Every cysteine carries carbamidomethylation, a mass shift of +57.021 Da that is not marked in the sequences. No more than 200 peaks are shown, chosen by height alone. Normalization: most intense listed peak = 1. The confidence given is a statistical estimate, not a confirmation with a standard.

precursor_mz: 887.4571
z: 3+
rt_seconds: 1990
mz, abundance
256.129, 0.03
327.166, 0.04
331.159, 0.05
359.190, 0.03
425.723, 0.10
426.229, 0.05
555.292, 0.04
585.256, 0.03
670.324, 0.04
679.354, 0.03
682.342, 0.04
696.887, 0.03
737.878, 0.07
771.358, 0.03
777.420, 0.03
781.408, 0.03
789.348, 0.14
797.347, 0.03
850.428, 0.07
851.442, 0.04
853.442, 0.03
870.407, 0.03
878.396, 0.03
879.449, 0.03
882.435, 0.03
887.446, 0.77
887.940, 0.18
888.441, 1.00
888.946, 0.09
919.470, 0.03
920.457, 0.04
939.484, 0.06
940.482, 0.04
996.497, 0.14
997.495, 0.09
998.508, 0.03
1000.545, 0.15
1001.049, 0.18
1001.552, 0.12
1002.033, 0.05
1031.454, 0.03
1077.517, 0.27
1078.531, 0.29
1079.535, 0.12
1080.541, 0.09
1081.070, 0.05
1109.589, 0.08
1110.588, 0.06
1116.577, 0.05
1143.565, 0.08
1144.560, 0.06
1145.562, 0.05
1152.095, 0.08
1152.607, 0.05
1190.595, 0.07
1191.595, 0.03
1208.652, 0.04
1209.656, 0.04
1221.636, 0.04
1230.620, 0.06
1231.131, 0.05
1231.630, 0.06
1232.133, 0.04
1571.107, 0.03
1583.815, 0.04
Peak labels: 781.408 -> y7; 939.484 -> y9; 996.497 -> y10; 1109.589 -> y11; 555.292 -> y11++; 1208.652 -> y12; 696.887 -> y14++; 1000.545 -> y19++; 1230.620 -> y24++; 359.190 -> b4; 670.324 -> b13++; 1221.636 -> y24-H2O++; 679.354 -> int. PPYHLA; 940.482 -> y9 iso1; 997.495 -> y10 iso1; 1001.049 -> y19++ iso1; 1001.552 -> y19++ iso2; 1110.588 -> y11 iso1; 1209.656 -> y12 iso1; 1231.131 -> y24++ iso1; 1231.630 -> y24++ iso2; 1232.133 -> y24++ iso3
What it could be:
- SLGTAACPPYHLAIVIGGTSAEYALK, 0.90
PTMs: only the fixed ones; Molecular formula: C120H190N30O36S; Cleavages seen: 10 of 25; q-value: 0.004; Protein match: Fumarate hydratase class I (fumB, Q1D7K8); Protein's organism: Myxococcus xanthus; Precursor neutral mass: 2659.349 Da; Residues whose order the peaks leave open: S1-L2, G3-T4, A5-C7, P8-L12, G18-T19, S20-K26

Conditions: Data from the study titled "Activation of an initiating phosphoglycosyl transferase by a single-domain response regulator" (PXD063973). Sample organism: Myxococcus xanthus DK 1622. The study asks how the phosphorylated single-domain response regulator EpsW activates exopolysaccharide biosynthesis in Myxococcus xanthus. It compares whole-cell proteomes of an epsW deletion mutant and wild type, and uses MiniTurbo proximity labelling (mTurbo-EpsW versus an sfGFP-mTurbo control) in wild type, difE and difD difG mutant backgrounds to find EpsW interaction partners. The sample: strain: DK1622 background; material: cells. Digestion enzyme: trypsin. Instrument: Orbitrap Exploris 480 (fragmentation by HCD).